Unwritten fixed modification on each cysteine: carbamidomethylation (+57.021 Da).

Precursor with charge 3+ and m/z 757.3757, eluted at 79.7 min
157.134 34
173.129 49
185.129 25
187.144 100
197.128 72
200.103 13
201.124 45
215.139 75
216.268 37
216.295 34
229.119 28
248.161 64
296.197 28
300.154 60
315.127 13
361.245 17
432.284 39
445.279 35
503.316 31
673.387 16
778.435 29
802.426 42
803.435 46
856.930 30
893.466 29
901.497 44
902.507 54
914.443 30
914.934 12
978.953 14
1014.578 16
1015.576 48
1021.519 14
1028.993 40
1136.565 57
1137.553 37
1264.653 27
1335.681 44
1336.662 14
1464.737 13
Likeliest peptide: ITVEDTFQ[Deamidated]AKDQDFQAALTK, probable
Modified residues: deamidation on Q8
Elemental formula: C100H156N24O36
Calculated monoisotopic mass: 2269.1114 Da
Mass error: -2.7 ppm
Matched intensity: 62%
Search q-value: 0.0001
Source protein: ABC transporter substrate-binding protein (IGS65_000420, A0AAX1K2I9)
Residues: 208-227
Taxon: Streptococcus mutans
Neutral mass: 2269.105 Da
Order taken from the database: I1-T2, T6-F7, F14-Q15, T19-K20
Identified fragments:
157.134  AL-CO internal
173.129  TV-CO internal
185.129  AL internal
187.144  a2
197.128  b2-H2O
200.103  QA internal
201.124  TV internal
215.139  b2
229.119  VE internal
248.161  y2
296.197  b3-H2O
361.245  y3
432.284  y4
503.316  y5
778.435  y7
856.930  y15++
893.466  y8
914.443  y16++
978.953  y17++
1021.519  y9
1136.565  y10
1264.653  y11
1335.681  y12
1464.737  y13

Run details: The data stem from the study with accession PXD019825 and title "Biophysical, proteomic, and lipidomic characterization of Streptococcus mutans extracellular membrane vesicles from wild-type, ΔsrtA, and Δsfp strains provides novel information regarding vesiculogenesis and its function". Sample origin: Streptococcus mutans serotype C. Sample details: material: cytoplasmic membrane; medium: Terleckyj defined medium; genotype: srtA deletion. Proteins were subjected to digestion with trypsin. The data come from Q Exactive HF.